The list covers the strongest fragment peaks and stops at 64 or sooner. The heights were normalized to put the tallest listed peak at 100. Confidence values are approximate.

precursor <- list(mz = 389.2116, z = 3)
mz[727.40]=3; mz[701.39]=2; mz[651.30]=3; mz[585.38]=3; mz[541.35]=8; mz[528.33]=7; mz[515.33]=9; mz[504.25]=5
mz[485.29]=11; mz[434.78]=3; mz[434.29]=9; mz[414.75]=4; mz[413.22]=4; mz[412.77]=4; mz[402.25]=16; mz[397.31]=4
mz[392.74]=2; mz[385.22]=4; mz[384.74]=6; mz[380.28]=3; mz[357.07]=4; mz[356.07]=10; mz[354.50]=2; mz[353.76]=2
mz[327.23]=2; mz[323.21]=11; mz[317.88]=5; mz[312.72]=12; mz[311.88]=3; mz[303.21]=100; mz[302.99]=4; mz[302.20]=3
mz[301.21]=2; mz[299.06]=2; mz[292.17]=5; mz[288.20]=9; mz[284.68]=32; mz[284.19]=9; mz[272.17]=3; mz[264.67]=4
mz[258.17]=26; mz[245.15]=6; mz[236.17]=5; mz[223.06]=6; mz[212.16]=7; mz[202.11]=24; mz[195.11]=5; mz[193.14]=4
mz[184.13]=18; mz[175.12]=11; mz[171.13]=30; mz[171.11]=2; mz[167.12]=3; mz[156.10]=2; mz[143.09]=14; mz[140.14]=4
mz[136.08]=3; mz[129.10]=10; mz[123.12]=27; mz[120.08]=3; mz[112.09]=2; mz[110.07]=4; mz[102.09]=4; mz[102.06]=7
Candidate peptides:
1. KYETELNLR (almost certain, 99%)
Modifications: none
Formula: C51H84N14O17
Calculated mass: 1164.6139 Da
Error: -0.8 ppm
Bonds covered: 5 of 8
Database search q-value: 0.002
Protein: Keratin, type I cytoskeletal 14 (KRT14, P02533)
Location: 203-211
Observed mass: 1164.613 Da
Fragment ions: 258.17 [y4++]; 402.25 [y3+]; 175.12 [y1+]; 515.33 [y4+]; 288.20 [y2+]; 102.06 [immonium E]; 504.25 [b4-H2O+]; 292.17 [b2+]; 385.22 [y3-NH3+]; 651.30 [b5+]; 136.08 [immonium Y]; 112.09 [immonium R-NH3]

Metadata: Organism(s): Homo sapiens. Sample conditions: material: sperm; extract: acid-extracted protamines, gel bands of protamine 1 and 2. The proteins underwent trypsin digestion. Instrument used: Orbitrap Fusion Lumos.